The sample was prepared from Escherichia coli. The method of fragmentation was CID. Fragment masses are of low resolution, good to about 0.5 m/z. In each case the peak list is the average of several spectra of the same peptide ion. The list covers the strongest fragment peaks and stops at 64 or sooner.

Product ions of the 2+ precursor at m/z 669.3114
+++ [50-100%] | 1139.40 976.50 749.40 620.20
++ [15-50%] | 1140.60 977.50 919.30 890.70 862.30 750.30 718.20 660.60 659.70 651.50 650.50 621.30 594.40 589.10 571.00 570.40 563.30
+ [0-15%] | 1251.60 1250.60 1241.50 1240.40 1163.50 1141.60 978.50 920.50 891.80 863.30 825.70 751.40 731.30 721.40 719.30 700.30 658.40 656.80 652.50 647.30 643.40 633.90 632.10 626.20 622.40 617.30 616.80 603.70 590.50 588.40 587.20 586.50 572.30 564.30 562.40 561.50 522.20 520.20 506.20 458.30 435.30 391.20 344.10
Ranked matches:
#1 PTYGGLEGGAMER (secure, 99%)
Modifications: none; Formula: C56H88N16O20S; Calculated mass: 1336.6082 Da; Share of listed intensity explained: 61%; Protein match: Tryptophanase (tnaA, P0A853); Position in protein: 305-317; Organism: Escherichia coli; Residues whose order the peaks leave open: A10-E12
Ion assignments: y4 = 506.20; y5 = 563.30; y6 = 620.20; y7 = 749.40; y8 = 862.30; y9 = 919.30; y10 = 976.50; y11 = 1139.40; y11^2 = 570.40; y12 = 1240.40; b6 = 589.10; b7 = 718.20; b12 = 1163.50; y7-18 = 731.30; b3-18 = 344.10; b7-18 = 700.30; a4 = 391.20; parent-18^2 = 660.60; y5 isotope = 564.30; y6 isotope = 621.30; b7 isotope = 719.30; y7 isotope = 750.30; y8 isotope = 863.30; y10 isotope = 977.50; y11 isotope = 1140.60; y12 isotope = 1241.50